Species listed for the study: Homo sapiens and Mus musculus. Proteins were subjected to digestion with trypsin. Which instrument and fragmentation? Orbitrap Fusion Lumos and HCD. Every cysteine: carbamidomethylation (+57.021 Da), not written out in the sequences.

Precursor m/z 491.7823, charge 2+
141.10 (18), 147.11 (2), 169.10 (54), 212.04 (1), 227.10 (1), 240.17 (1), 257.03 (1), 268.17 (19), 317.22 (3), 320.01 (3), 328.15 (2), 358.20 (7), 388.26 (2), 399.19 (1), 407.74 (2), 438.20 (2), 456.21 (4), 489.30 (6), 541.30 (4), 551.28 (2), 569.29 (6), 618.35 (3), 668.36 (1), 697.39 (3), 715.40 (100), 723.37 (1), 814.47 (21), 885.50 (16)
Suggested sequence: PAVPETAGIK
Certainty: 99%
Modified residues: none; Mass error: +0.6 ppm; Observed mass: 981.550 Da; Residues the ladder does not order: none
Peak labels:
a2+: 141.10
y1+: 147.11
b2+: 169.10
int PE: 227.10
a3+: 240.17
b3+: 268.17
y3+: 317.22
int PET: 328.15
y7++: 358.20
y4+: 388.26
int PETA: 399.19
y8++: 407.74
int PETAG: 456.21
y5+: 489.30
int PETAGI: 569.29
y6+: 618.35
y7-H2O+: 697.39
y7+: 715.40
b8+: 723.37
y8+: 814.47
y9+: 885.50